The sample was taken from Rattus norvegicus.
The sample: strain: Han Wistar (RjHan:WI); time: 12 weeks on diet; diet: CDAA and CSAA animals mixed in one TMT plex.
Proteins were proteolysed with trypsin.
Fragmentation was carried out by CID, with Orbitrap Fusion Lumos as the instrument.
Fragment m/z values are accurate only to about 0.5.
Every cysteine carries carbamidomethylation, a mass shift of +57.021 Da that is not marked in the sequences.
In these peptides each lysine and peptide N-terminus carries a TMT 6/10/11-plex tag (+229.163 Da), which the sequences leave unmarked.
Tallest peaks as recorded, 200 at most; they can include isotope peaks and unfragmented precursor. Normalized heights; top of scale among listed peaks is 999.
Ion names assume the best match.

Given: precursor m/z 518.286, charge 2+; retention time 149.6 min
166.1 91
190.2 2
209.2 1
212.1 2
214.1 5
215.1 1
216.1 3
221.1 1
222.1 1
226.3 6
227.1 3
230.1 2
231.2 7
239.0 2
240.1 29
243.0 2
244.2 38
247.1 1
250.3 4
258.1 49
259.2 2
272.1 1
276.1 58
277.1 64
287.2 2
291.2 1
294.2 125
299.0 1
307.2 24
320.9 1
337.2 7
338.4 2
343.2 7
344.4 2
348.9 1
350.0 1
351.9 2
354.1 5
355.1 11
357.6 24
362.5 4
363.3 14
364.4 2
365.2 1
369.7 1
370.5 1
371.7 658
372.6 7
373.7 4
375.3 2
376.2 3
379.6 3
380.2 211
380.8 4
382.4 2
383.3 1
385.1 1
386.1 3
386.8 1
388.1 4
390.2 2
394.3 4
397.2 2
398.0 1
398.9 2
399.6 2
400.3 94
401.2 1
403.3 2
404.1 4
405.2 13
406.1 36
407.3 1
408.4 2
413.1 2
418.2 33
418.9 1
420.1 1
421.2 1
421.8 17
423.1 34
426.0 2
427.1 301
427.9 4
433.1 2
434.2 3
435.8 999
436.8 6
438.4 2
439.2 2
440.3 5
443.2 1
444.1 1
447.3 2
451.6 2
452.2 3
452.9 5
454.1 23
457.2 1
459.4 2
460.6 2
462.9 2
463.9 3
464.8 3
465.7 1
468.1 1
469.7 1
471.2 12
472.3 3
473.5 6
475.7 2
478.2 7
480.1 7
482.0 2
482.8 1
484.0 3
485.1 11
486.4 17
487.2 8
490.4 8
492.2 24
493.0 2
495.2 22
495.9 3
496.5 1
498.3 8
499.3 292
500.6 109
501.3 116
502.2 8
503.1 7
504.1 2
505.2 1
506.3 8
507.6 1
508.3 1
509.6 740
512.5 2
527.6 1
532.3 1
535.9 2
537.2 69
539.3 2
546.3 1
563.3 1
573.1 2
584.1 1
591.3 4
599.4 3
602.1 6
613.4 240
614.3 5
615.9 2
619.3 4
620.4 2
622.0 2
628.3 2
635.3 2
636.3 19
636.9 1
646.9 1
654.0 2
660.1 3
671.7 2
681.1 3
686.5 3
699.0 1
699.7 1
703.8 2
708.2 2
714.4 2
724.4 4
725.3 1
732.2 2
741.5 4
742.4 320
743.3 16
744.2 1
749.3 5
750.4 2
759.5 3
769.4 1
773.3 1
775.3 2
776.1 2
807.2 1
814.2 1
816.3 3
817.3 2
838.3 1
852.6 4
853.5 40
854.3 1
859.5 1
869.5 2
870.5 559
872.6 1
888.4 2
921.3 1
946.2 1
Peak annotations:
166.1  y1
276.1  y2-18
277.1  y2-17
294.2  y2
400.3  b2
401.2  b2 iso1
406.1  y3-17
407.3  y3-17 iso1
423.1  y3
499.3  b3
509.6  precursor-18(2+)
537.2  y4
613.4  b4
614.3  b4 iso1
742.4  b5
743.3  b5 iso1
853.5  b6-17
854.3  b6-17 iso1
870.5  b6
Peptide call: GIVNEQF
Match confidence: 0.99
Theoretical neutral mass: 1034.5600 Da
Cleavages seen: 5 of 6
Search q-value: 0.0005
Protein's organism: Rattus norvegicus
Precursor neutral mass: 1034.557 Da
Order taken from the database: G1-I2